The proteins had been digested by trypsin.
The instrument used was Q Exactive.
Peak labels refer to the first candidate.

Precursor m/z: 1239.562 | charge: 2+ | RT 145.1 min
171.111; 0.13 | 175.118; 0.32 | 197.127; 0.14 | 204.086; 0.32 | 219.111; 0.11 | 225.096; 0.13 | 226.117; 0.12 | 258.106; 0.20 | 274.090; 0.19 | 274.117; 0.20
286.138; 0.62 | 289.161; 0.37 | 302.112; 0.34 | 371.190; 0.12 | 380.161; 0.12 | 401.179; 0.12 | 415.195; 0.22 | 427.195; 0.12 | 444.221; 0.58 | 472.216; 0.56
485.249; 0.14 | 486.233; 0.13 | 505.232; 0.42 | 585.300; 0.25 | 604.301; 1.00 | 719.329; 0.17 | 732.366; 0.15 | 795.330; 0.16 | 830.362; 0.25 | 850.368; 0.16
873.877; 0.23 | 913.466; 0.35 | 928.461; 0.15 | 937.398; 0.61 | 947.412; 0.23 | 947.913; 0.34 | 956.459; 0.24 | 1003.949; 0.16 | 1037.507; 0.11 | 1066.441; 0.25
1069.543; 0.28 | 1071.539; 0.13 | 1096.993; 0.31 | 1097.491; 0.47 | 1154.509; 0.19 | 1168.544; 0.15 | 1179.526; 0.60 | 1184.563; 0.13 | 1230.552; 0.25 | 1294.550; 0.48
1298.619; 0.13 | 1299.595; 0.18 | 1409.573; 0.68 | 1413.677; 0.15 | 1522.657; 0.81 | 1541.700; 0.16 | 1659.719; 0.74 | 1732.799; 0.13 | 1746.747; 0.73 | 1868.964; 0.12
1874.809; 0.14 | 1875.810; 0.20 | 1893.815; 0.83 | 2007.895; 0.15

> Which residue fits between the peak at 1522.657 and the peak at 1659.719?
Difference 137.062, in line with histidine (H) (residue mass 137.059).

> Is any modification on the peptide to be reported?
Nope.

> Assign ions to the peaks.
604.301 [y6], 1893.815 [y17], 1522.657 [y14], 1659.719 [y15], 1746.747 [y16], 1409.573 [y13], 286.138 [b3], 937.398 [y9], 1179.526 [y11], 444.221 [a4], 472.216 [b4], 1294.550 [y12], 1097.491 [y19^2 isotope], 505.232 [y5], 289.161 [y3], 947.913 [y17^2 isotope], 302.112 [internal DW], 175.118 [y1], 1096.993 [y19^2], 1069.543 [b9], 585.300 [b5], 1066.441 [y10], 830.362 [y15^2], 1230.552 [precursor-H2O^2], 956.459 [b8], 873.877 [y16^2], 947.412 [y17^2], 415.195 [internal DWI], 1875.810 [y17-H2O], 274.117 [internal DW-CO], 1154.509 [y20^2], 1299.595 [b11], 719.329 [y7], 850.368 [y8], 1003.949 [y18^2], 928.461 [a8], 732.366 [b6], 1874.809 [b16], 485.249 [internal IFSH], 1184.563 [b10], 171.111 [b2], 225.096 [internal SH], 401.179 [y4-NH3]

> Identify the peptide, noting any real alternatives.
AVDWIFSHLDDLESMDVSEGGR [0.99]

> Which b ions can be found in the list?
b2, b3, b4, b5, b6, b8, b9, b10, b11 and b16.

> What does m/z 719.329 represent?
You are looking at y7 at m/z 719.329, which corresponds to the last 7 residues (DVSEGGR), charge 1+.

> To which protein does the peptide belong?
Ubiquitin carboxyl-terminal hydrolase (USP5, A0A671YHY2), residues 750 to 771.

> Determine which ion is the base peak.
The ion y6 accounts for m/z 604.301: the last 6 residues (VSEGGR), charge 1+.